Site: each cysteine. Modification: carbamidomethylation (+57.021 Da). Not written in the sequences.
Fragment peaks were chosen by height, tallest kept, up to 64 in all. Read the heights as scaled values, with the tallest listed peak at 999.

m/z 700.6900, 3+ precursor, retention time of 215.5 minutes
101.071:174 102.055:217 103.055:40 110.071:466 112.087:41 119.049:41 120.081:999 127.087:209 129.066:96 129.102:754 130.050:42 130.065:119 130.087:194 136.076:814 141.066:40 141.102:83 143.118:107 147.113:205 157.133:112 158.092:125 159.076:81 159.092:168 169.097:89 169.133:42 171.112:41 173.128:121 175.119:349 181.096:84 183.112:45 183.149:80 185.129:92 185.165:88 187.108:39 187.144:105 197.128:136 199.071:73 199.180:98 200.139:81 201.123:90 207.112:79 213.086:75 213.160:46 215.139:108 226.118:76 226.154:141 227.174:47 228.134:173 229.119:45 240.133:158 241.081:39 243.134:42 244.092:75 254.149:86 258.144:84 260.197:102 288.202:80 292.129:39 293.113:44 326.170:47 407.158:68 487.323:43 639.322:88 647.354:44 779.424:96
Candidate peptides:
* EKSAIYQLEEEYENLLK with an M+1 precursor	0.90
Mods: none
Formula: C94H147N21O33
Matched intensity: 35%
Cleavages seen: 6 of 16
Species: Homo sapiens
Measured neutral mass: 2099.048 Da (M+1 peak)
Order not fixed by the main ion series: E1-K2, S3-E11, Y12-E13
Peak assignments: 101.071 (Imm-Q); 102.055 (a1); 129.102 (y1-H2O); 130.087 (y1-NH3); 136.076 (Imm-Y); 147.113 (y1); 187.144 (y3(2+)); 240.133 (b2-H2O); 258.144 (b2); 260.197 (y2); 407.158 (int. YEN); 487.323 (y4); 779.424 (y6)

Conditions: Sample: Homo sapiens. The sample: strain: HUVEC (primary human umbilical vein endothelial cells); material: endothelial cells; extract: cytoplasmic protein fraction; treatment: untreated control; method: Q Exactive, data-dependent acquisition, label-free. The proteins had been digested by trypsin. MS/MS fragmentation: HCD.